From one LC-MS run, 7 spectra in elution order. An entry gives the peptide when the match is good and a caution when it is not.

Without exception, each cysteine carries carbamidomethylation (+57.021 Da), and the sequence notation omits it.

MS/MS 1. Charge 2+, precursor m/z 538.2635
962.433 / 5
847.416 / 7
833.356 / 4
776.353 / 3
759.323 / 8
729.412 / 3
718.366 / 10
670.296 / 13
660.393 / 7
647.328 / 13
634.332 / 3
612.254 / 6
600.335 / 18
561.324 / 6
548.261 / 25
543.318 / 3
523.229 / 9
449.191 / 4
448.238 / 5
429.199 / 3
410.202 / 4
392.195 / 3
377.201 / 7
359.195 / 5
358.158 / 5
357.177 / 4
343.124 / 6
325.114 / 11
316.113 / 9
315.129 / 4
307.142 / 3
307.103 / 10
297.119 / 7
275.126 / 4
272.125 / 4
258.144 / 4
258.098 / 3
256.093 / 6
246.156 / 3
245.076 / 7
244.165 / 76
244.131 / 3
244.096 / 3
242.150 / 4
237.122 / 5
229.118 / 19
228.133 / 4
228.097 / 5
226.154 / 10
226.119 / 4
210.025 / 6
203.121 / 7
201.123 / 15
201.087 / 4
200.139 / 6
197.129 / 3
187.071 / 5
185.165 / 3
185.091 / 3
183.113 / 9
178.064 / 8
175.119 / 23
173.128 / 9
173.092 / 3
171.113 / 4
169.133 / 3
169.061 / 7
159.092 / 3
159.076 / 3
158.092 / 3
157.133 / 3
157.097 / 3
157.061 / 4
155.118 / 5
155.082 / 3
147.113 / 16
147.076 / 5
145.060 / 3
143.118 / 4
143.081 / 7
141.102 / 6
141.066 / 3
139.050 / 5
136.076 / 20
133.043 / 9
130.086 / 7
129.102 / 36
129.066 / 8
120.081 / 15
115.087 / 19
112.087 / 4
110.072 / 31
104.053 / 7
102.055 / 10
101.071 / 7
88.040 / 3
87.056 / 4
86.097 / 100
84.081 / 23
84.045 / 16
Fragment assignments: 175.119 y1 +R | 246.156 y2 +A | 377.201 y3 +M | 548.261 y5 +GN | 647.328 y6 +V | 718.366 y7 +A | 847.416 y8 +E | 962.433 y9 +D | 229.118 b2 +LD | 358.158 b3 +E | 429.199 b4 +A | 158.092 y1-NH3 | 201.123 a2 | 228.133 internal-AVG | 316.113 internal-DEA | 357.177 internal-EAVG | 84.045 immonium E-H2O | 86.097 immonium L/I | 87.056 immonium N | 88.040 immonium D | 102.055 immonium E | 104.053 immonium M | 112.087 immonium R-NH3
Plausible peptides:
  LDEAVGNMAR (prob. 99%)
Modifications: none
Elemental formula: C43H74N14O16S
Monoisotopic mass: 1074.5128 Da
Precursor mass error: -0.3 ppm
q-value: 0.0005
Taxon: Ovis aries

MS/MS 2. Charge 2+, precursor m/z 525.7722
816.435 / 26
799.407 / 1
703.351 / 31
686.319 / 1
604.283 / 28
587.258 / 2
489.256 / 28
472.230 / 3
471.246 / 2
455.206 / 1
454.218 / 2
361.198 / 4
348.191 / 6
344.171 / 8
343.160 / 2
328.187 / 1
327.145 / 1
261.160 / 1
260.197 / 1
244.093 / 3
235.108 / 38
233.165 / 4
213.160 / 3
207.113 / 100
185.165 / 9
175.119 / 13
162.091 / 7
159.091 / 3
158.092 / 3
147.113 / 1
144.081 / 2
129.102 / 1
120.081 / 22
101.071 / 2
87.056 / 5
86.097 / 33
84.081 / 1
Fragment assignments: 175.119 y1 +R | 361.198 y2 +W | 489.256 y3 +Q | 604.283 y4 +D | 703.351 y5 +V | 816.435 y6 +L | 235.108 b2 +SF | 348.191 b3 +L | 158.092 y1-NH3 | 344.171 y2-NH3 | 471.246 y3-H2O | 472.230 y3-NH3 | 587.258 y4-NH3 | 686.319 y5-NH3 | 799.407 y6-NH3 | 207.113 a2 | 185.165 internal-LV-CO | 213.160 internal-LV | 233.165 internal-FL-CO | 244.093 internal-DQ | 261.160 internal-FL | 328.187 internal-LVD | 343.160 internal-VDQ | 86.097 immonium L/I | 101.071 immonium Q | 120.081 immonium F | 159.091 immonium W
Plausible peptides:
  SFLVDQWR (prob. 99%)
Modifications: none
Elemental formula: C49H71N13O13
Monoisotopic mass: 1049.5294 Da
Precursor mass error: +0.4 ppm
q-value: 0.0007

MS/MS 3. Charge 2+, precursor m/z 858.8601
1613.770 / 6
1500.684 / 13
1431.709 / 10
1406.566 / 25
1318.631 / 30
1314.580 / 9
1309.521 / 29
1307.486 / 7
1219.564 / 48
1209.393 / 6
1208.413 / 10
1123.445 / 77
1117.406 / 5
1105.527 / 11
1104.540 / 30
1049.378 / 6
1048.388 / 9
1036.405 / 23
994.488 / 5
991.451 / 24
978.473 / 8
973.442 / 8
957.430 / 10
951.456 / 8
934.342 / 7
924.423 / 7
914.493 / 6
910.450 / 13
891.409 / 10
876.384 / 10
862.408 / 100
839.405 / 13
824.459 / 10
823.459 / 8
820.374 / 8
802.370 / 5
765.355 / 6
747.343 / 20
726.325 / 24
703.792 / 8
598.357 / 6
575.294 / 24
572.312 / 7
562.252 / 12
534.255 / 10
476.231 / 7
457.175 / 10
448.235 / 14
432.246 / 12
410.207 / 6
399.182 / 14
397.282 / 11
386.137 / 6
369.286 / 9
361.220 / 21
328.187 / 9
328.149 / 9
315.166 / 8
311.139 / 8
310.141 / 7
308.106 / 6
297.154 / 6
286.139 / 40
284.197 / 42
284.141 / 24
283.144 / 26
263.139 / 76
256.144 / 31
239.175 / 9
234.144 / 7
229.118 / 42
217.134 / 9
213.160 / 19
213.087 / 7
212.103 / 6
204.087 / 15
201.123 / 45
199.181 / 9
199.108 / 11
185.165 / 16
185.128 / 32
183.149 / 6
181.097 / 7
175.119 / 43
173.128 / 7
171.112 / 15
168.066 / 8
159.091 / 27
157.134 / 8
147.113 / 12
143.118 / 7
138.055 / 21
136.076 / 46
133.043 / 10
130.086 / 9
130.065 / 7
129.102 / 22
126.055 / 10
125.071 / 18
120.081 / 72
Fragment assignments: 175.119 y1 +R | 476.231 y3 +WD | 575.294 y4 +V | 747.343 y6 +GD | 876.384 y7 +E | 1036.405 y8 +C | 1123.445 y9 +S | 1309.521 y10 +W | 1406.566 y11 +P | 703.792 y11^2+ | 311.139 b2 +FY | 283.144 a2 | 120.081 immonium F | 133.043 immonium C(cam) | 136.076 immonium Y | 159.091 immonium W
Plausible peptides:
  FYPWSCEGDVWDR (prob. 99%)
Modifications: only the fixed ones
Elemental formula: C79H101N19O23S
Monoisotopic mass: 1715.7038 Da
Precursor mass error: +1.1 ppm
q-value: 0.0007
Taxon: Ovis aries

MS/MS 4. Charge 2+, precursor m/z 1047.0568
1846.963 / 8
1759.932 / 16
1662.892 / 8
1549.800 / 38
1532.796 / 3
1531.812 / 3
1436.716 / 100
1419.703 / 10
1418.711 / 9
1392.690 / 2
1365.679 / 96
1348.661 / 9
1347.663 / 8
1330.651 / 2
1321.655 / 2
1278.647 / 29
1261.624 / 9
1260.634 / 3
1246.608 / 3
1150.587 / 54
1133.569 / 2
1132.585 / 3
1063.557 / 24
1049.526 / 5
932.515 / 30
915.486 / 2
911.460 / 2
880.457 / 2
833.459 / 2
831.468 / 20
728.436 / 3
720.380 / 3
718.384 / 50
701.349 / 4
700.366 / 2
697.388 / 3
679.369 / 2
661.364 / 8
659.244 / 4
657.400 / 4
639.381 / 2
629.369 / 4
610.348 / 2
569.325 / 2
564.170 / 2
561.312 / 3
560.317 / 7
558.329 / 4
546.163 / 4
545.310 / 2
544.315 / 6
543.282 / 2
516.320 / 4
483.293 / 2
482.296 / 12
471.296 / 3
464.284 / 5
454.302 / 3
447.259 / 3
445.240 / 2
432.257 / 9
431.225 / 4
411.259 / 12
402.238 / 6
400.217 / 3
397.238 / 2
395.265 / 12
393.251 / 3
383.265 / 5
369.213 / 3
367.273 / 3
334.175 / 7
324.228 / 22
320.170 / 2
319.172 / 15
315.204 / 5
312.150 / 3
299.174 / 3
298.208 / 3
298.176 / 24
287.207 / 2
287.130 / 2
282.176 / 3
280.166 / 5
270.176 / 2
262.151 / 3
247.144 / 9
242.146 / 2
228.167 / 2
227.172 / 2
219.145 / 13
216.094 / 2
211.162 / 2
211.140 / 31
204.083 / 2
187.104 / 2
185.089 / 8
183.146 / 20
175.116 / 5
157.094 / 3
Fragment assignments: 262.151 y2 +SR | 319.172 y3 +G | 432.257 y4 +I | 560.317 y5 +Q | 661.364 y6 +T | 718.384 y7 +G | 831.468 y8 +I | 932.515 y9 +T | 1063.557 y10 +M | 1150.587 y11 +S | 1278.647 y12 +Q | 1365.679 y13 +S | 1436.716 y14 +A | 1549.800 y15 +L | 1662.892 y16 +L | 1759.932 y17 +P | 1846.963 y18 +S | 247.144 b2 +FV | 334.175 b3 +S | 431.225 b4 +P | 544.315 b5 +L | 657.400 b6 +L | 728.436 b7 +A | 915.486 y9-NH3 | 1132.585 y11-H2O | 1133.569 y11-NH3 | 1260.634 y12-H2O | 1261.624 y12-NH3 | 1347.663 y13-H2O | 1348.661 y13-NH3 | 1418.711 y14-H2O | 639.381 b6-H2O | 516.320 a5 | 280.166 internal-SPL-H2O | 298.176 internal-SPL | 299.174 internal-QIG | 324.228 internal-PLL | 395.265 internal-PLLA | 400.217 internal-LASQ | 411.259 internal-SPLL | 482.296 internal-PLLAS | 1419.703 y14-H2O M+1
Plausible peptides:
  FVSPLLASQSMTIGTQIGSR (prob. 99%)
Modifications: none
Elemental formula: C91H153N25O29S
Monoisotopic mass: 2092.0987 Da
Precursor mass error: +0.2 ppm
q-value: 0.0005

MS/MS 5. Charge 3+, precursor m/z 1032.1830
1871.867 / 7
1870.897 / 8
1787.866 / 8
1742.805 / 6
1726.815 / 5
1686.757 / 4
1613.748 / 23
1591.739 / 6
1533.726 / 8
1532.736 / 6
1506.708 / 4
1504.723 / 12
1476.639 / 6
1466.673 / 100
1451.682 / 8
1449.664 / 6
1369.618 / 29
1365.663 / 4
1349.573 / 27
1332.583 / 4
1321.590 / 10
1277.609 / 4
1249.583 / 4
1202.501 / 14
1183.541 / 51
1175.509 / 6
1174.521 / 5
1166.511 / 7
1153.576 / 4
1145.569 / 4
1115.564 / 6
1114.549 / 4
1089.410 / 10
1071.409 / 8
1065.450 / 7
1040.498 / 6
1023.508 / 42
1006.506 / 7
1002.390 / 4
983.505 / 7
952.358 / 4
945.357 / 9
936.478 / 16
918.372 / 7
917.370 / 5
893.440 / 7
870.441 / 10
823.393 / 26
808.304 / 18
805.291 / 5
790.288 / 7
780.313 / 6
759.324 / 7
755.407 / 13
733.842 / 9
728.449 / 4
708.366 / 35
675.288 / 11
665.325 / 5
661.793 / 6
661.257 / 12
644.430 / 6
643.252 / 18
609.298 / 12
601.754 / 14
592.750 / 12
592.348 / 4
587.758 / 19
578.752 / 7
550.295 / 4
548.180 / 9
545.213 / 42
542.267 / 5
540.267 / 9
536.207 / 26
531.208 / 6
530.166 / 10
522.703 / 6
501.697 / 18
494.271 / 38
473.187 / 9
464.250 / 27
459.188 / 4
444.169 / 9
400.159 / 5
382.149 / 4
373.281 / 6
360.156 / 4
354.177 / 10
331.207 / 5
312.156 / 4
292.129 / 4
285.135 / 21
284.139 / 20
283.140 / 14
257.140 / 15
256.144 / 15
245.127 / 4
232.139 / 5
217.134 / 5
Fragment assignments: 464.250 y4 | 592.348 y5 +K | 755.407 y6 +Y | 870.441 y7 +D | 983.505 y8 +I | 1114.549 y9 +M | 1277.609 y10 +Y | 1451.682 y12 +SS | 1742.805 y14 +YQ | 1365.663 y24-H2O^2+
Plausible peptides:
  VVFPGQAPVDLDIYQSSYMIDYKPYGK at M+1 (prob. 90%)
Modifications: none
Elemental formula: C145H213N31O42S
Monoisotopic mass: 3092.5205 Da
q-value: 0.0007

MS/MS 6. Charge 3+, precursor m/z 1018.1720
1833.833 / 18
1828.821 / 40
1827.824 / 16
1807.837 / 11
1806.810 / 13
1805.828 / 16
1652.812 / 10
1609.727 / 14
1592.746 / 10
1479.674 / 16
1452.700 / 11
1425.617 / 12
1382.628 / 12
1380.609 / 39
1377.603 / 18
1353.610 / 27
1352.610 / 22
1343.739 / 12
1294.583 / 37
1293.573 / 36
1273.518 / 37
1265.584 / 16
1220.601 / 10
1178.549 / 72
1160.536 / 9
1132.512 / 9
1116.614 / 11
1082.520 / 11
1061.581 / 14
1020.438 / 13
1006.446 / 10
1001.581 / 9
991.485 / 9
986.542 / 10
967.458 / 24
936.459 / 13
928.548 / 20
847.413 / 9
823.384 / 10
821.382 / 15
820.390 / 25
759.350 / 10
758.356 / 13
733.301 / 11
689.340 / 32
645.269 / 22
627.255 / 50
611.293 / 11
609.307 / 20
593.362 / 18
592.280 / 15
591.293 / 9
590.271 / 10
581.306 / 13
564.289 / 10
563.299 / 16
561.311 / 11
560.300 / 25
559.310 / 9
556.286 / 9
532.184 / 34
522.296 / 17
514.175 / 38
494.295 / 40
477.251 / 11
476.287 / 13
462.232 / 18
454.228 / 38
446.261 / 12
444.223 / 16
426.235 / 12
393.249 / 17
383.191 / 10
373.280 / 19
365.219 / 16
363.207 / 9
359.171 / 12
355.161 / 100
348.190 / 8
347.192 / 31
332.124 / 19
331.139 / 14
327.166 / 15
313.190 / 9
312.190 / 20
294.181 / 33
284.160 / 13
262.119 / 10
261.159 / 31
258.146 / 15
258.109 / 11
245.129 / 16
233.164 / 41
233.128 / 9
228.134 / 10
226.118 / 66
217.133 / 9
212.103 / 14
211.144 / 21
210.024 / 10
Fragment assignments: 347.192 y3 +AEK | 446.261 y4 +V | 560.300 y5 +N | 689.340 y6 +E | 820.390 y7 +M | 967.458 y8 +F | 1178.549 y10 +PN | 1293.573 y11 +S[Formyl] | 1380.609 y12 +S | 1479.674 y13 +V | 1833.833 y16 +PQE | 261.159 b2 +LF | 462.232 b4 +NS | 609.307 b5 +F | 258.146 y2-H2O | 1160.536 y10-H2O | 444.223 b4-H2O | 591.293 b5-H2O | 592.280 b5-NH3 | 233.164 a2 | 581.306 a5 | 294.181 internal-PIT-H2O | 312.190 internal-PIT | 355.161 internal-PQE | 359.171 internal-PNF | 426.235 internal-TVPQ | 454.228 internal-VPQE | 733.301 internal-PNFMEN | 1294.583 y11 M+1
Plausible peptides:
  LFNSFPITVTVPQEVSS[Formyl]PNFMENVAEK (prob. 55%)
  LFNSFPITVTVPQEVS[Formyl]SPNFMENVAEK (prob. 35%)
Positional isomers that this scan does not fully resolve.

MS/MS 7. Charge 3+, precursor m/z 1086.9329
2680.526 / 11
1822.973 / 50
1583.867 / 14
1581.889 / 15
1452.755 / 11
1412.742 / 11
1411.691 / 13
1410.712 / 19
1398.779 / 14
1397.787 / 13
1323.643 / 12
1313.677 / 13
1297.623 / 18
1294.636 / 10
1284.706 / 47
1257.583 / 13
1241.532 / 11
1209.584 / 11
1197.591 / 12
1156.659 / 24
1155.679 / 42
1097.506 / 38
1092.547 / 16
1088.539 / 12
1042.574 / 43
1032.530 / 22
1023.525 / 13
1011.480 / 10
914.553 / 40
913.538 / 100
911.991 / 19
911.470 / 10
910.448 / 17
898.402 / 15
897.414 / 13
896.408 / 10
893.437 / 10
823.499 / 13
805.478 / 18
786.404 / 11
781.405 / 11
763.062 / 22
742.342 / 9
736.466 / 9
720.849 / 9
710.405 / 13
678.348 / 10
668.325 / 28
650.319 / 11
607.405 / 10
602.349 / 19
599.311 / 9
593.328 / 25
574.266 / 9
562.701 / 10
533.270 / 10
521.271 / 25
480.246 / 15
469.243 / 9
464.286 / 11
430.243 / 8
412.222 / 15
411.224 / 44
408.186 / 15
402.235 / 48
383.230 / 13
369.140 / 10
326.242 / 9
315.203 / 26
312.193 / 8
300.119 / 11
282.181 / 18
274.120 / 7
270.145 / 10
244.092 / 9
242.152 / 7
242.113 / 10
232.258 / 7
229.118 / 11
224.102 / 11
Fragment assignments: 315.203 y3 +PAK | 402.235 y4 +S | 602.349 y6 +TV | 913.538 y9 +PTL | 1042.574 y10 +E | 1155.679 y11 +L | 1284.706 y12 +E | 1397.787 y13 +L | 1581.889 y15 +PS | 1822.973 y18 +PSG | 911.991 y18^2+ | 326.242 b3 +VLI | 736.466 b7 | 823.499 b8 +S | 242.152 y5-H2O^2+ | 805.478 b8-H2O | 224.102 internal-PSG-H2O | 242.113 internal-PSG | 282.181 internal-IPA | 300.119 internal-PDS | 312.193 internal-PTL | 411.224 internal-PALE | 1398.779 y13 M+1
Plausible peptides:
  VLIPALESLPDSSLPSGPSLELEPTLTVSPAK at M+1 (prob. 90%)
Modifications: none
Elemental formula: C147H245N33O49
Monoisotopic mass: 3256.7694 Da
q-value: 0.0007
Taxon: Ovis aries

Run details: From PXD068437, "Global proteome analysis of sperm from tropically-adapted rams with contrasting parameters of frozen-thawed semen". The biological material was derived from Ovis aries. Sample details: strain: hair sheep. enzyme=trypsin. Tandem mass spectra were obtained on Q Exactive Plus.